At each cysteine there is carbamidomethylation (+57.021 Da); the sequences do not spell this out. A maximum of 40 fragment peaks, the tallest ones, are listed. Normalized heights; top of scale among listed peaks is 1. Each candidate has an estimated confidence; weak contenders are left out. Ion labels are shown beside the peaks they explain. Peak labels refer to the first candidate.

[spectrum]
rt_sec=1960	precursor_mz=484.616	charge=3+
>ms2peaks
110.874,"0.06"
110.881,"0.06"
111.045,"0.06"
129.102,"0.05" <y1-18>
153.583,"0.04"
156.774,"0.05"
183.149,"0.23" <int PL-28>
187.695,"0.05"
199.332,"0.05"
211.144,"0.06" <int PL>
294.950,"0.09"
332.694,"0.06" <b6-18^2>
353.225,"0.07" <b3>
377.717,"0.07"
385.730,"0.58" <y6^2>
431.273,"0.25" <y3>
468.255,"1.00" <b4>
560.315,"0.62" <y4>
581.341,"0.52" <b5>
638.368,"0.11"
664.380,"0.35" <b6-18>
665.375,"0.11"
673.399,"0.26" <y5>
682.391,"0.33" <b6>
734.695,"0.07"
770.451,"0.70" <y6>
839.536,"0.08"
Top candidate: RPVDITPLEQRK
ID confidence: 99%
Mods: none
Formula: C63H110N20O19
Calculated monoisotopic mass: 1450.8256 Da
Explained intensity: 85%
Bonds covered: 7 of 11
Species: Homo sapiens
Observed mass: 1450.826 Da

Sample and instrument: The sample is from Homo sapiens. Digestion protease: trypsin. Fragment ions were generated by HCD.